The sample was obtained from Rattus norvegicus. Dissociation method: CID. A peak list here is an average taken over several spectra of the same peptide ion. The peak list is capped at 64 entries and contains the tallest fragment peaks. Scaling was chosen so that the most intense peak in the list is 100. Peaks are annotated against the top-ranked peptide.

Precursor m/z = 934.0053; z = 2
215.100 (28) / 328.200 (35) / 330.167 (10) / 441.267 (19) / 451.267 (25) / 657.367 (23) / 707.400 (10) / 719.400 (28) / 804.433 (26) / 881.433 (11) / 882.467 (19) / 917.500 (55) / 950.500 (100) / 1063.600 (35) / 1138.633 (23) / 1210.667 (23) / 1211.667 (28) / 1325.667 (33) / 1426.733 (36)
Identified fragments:
451.267,y3 +YIR
950.500,y8
1063.600,y9 +L
1210.667,y10 +F
1325.667,y11 +D
1426.733,y12 +T
215.100,b2 +DV
441.267,b4 +LL
657.367,b6 +TD
804.433,b7 +F
917.500,b8 +L
330.167,internal-LTD
1211.667,y10+i
Match: DVLLTDFLPTMAVYIR
Certainty: 0.90
Lower-ranked matches: none close
PTMs: none
Share of listed intensity explained: 78%
Protein: Dehydrogenase/reductase SDR family member 7B (Dhrs7b, Q5RJY4)
Residues: 286-301
Species: Rattus norvegicus